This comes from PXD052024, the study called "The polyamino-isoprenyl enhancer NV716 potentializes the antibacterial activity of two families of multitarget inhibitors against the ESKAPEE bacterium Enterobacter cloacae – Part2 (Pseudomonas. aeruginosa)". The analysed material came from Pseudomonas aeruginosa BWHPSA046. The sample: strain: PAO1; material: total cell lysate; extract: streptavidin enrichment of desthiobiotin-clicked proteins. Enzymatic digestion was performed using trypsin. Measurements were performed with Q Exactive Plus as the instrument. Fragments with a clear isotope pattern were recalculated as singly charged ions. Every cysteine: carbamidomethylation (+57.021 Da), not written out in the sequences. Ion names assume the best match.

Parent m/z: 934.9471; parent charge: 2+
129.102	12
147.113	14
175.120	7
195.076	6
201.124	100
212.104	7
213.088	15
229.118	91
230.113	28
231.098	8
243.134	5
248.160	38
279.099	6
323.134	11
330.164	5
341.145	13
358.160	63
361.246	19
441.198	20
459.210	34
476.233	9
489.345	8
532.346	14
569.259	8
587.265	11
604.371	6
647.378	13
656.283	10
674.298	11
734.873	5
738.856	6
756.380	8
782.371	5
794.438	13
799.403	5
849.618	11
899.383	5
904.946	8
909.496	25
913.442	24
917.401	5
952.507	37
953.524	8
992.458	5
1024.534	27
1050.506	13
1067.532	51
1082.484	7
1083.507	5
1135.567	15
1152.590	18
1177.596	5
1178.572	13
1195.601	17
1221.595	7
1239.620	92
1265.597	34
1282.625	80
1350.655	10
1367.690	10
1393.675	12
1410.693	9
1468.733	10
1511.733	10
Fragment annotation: 147.113 = y(1)+ +K; 248.160 = y(2)+ +T; 361.246 = y(3)+ +L; 532.346 = y(4)+ +K(+43.01); 647.378 = y(5)+ +D; 794.438 = y(6)+ +F; 952.507 = y(8)+ +GT; 1067.532 = y(9)+ +D; 1195.601 = y(10)+ +Q; 1282.625 = y(11)+ +S; 1410.693 = y(12)+ +Q; 1511.733 = y(13)+ +T; 756.380 = y(13)++; 229.118 = b(2)+ +DL; 358.160 = b(3)+ +E; 459.210 = b(4)+ +T; 587.265 = b(5)+ +Q; 674.298 = b(6)+ +S; 917.401 = b(8)+ +QD; 129.102 = y(1)-H2O+; 1050.506 = y(9)-NH3+; 1177.596 = y(10)-H2O+; 1178.572 = y(10)-NH3+; 1265.597 = y(11)-NH3+; 1393.675 = y(12)-NH3+; 441.198 = b(4)-H2O+; 569.259 = b(5)-H2O+; 656.283 = b(6)-H2O+; 899.383 = b(8)-H2O+; 201.124 = a(2)+; 330.164 = a(3)+; 212.104 = int TQ-H2O; 213.088 = int ET-H2O; 230.113 = int TQ; 231.098 = int ET; 243.134 = int LE
Proposed peptides: {"DLETQSQDGTFDK(+43.01)LTK": "strong"}
PTMs: carbamylation on K13; Calculated monoisotopic mass: 1867.8800 Da; Mass error: -0.2 ppm; Matched intensity: 69%; Cleavages seen: 13 of 15; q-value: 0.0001; Order not shown by the fragments: D1-L2, G9-T10